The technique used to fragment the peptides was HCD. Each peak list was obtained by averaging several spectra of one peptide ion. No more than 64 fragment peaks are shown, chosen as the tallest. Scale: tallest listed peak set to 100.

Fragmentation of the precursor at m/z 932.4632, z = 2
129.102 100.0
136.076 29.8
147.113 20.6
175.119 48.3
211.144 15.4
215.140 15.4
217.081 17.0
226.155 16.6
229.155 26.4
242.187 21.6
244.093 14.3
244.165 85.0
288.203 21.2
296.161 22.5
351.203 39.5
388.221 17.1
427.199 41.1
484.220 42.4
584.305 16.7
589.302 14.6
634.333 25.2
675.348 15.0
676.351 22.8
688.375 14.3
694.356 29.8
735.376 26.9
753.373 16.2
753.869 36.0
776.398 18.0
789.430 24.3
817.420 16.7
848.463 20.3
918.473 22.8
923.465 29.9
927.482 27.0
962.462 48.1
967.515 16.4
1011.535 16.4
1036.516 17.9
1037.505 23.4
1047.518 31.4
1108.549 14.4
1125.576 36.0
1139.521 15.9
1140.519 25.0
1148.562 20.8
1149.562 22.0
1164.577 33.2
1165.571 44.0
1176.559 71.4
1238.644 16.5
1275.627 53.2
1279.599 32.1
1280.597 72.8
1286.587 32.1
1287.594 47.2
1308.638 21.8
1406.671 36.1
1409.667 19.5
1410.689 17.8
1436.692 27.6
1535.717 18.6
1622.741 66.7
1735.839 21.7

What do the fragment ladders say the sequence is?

The precursor, m/z 932.4632 with charge state 2+, has neutral mass 1862.912 Da.

y series, C-terminal end first, starting from the mass of water plus a proton (19.018):
y1 175.119: +156.101 = R
y2 288.203: +113.084 = L/I
y? 676.351: +388.148 = a gap that this step does not resolve
y? 789.430: +113.079 = L/I
y? 918.473: +129.043 = E
y? 1047.518: +129.045 = E
y? 1176.559: +129.041 = E
y? 1275.627: +99.068 = V
y? 1406.671: +131.044 = M
y? 1535.717: +129.046 = E
y? 1622.741: +87.024 = S
y? 1735.839: +113.098 = L/I
Last y ion to MH+: 128.08 = K

Take a proton (1.007) as the start and read the b series from the N-terminus:
b2 242.187: +241.180 = possibly K + L/I (order not shown)
b? 589.302: +347.115 = a gap that this step does not resolve
b? 688.375: +99.073 = V
b? 817.420: +129.045 = E

Together the steps give KLSEMVEEEL<388.148>LR, with each open stretch written as its mass. Mass does not tell L from I, so L stands for either.

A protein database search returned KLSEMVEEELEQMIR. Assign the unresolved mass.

The gap of 388.148 is EQM, calculated 388.142.
Calculated mass 1862.912 Da; observed 1862.912 Da.

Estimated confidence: 0.99
Interpreted peaks: 175.119 [y1]; 288.203 [y2]; 676.351 [y5]; 789.430 [y6]; 918.473 [y7]; 1047.518 [y8]; 1176.559 [y9]; 1275.627 [y10]; 1406.671 [y11]; 1535.717 [y12]; 1622.741 [y13]; 1735.839 [y14]; 242.187 [b2]; 589.302 [b5]; 688.375 [b6]; 817.420 [b7]; 923.465 [prec-H2O²⁺]